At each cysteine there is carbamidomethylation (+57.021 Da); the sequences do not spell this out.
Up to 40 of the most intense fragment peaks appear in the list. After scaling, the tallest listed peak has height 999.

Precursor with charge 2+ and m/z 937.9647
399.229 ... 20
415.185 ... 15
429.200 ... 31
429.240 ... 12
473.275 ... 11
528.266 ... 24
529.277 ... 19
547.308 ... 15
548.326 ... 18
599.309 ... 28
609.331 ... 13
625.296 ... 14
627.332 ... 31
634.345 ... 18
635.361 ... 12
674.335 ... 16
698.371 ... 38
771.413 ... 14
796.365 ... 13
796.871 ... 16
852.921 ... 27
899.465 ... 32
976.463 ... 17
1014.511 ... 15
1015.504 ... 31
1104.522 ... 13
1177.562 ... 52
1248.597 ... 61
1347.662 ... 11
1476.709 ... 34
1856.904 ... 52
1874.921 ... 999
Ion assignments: y6 = 634.345 | y7 = 771.413 | y9 = 899.465 | y10 = 1014.511 | y11 = 1177.562 | y12 = 1248.597 | y13 = 1347.662 | y13^2+ = 674.335 | y14 = 1476.709 | y15^2+ = 796.365 | y16^2+ = 852.921 | b4 = 399.229 | b5 = 528.266 | b6 = 627.332 | b7 = 698.371 | b9 = 976.463 | b11 = 1104.522 | y4-17 = 429.240 | b6-18 = 609.331 | parent = 1874.921 | int(DEVA) = 415.185 | int(ALDE) = 429.200 | y15^2+ iso1 = 796.871
Best candidate: VALDEVAYDGAHSTTIGR [confident]
Precursor error: -1.2 ppm; Cleavages seen: 10 of 17; Neutral mass: 1873.915 Da

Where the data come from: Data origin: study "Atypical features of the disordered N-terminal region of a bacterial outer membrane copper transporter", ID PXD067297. Source organism: Caulobacter vibrioides NA1000. Periplasmic/OM extraction with Zwittergent, FASP digestion with trypsin or trypsin/Glu-C, nanoElute C18 column, timsTOF Pro PASEF, Mascot search. The sample: strain: NA1000; medium: PYE. Cleaved with trypsin. Run on timsTOF Pro.